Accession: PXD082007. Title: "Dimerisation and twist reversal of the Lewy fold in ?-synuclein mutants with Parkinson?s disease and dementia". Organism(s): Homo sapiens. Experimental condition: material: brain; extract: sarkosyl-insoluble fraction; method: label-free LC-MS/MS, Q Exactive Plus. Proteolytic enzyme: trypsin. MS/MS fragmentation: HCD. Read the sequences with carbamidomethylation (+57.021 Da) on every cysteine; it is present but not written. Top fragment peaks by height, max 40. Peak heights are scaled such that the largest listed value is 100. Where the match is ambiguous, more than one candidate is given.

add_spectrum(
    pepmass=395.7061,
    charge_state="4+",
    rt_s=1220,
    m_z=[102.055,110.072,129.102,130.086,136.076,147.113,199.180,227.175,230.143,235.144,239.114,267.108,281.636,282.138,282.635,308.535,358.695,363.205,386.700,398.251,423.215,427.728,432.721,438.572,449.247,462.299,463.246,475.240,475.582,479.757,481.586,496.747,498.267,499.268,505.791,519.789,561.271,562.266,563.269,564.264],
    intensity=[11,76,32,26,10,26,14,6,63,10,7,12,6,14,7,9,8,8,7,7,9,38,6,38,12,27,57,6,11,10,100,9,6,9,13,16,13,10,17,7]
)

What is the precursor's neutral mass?
Result 1578.795 Da; calc: (m/z − 1.00728) × 4.

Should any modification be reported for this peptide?
Negative.

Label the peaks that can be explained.
130.086 y3^3+ +RGR | 230.143 y4^2+ +A | 358.695 y6^2+ +QE | 423.215 y7^2+ +E | 479.757 y8^2+ +L | 438.572 y11^3+ +AQR | 481.586 y12^3+ +E | 267.108 b2 +HE | 432.721 b7^2+ | 496.747 b8^2+ +Q | 561.271 b9^2+ +E | 239.114 a2 | 398.251 int(QRL) | 102.055 immonium E | 110.072 immonium H

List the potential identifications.
HEAQRLEQEARGR (confidence 99%)